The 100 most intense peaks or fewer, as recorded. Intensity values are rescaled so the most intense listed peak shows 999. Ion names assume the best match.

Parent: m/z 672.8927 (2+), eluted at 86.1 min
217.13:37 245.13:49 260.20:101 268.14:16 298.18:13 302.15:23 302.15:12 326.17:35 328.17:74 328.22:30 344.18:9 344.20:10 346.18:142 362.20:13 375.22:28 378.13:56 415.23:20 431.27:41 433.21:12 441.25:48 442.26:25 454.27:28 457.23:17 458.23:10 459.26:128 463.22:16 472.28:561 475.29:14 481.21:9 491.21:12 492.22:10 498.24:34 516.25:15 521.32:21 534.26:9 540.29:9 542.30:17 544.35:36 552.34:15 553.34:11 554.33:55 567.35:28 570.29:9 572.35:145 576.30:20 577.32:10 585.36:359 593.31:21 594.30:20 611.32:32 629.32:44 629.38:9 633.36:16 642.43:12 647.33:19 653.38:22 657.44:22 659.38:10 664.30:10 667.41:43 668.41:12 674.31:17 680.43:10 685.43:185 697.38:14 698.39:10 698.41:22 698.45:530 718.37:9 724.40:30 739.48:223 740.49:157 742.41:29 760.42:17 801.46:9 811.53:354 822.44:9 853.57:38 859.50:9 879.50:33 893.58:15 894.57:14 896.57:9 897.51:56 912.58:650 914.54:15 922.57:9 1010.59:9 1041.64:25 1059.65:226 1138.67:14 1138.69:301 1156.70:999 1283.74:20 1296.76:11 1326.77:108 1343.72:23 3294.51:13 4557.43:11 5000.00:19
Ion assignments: 260.20 = y2 +LK | 375.22 = y3 +D | 472.28 = y4 +P | 585.36 = y5 +L | 698.45 = y6 +L | 811.53 = y7 +I | 912.58 = y8 +T | 1059.65 = y9 +F | 1156.70 = y10 +P | 629.38 = y11^2 +T | 433.21 = b4 | 534.26 = b5 +T | 647.33 = b6 +I | 760.42 = b7 +L | 454.27 = y4-H2O | 567.35 = y5-H2O | 680.43 = y6-H2O | 894.57 = y8-H2O | 1041.64 = y9-H2O | 521.32 = y9-H2O^2 | 1138.69 = y10-H2O | 516.25 = b5-H2O | 629.32 = b6-H2O | 742.41 = b7-H2O | 217.13 = internal-PF-CO | 245.13 = internal-PF | 326.17 = internal-LPD | 328.17 = internal-TPF-H2O | 328.22 = internal-TIL | 346.18 = internal-TPF | 459.26 = internal-PFTI | 475.29 = internal-FTIL | 572.35 = internal-PFTIL | 685.43 = internal-PFTILL
Interpretation: STPFTILLPDLK
Conf.: 50%
Other candidates: STPFTIILPDLK (50%)
These differ only by I and L, which have the same mass.
Neutral mass: 1343.771 Da
Probably co-isolated: FDDLLPILIQR/2 at m/z 671.89, with 378.13 = b3 | 491.21 = b4 | 642.43 = y5 | 739.48 = y6

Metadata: The sample analysed here came from Adineta vaga. Sample conditions: material: whole animal soluble protein extract. Digest: trypsin. Acquisition instrument: timsTOF Pro.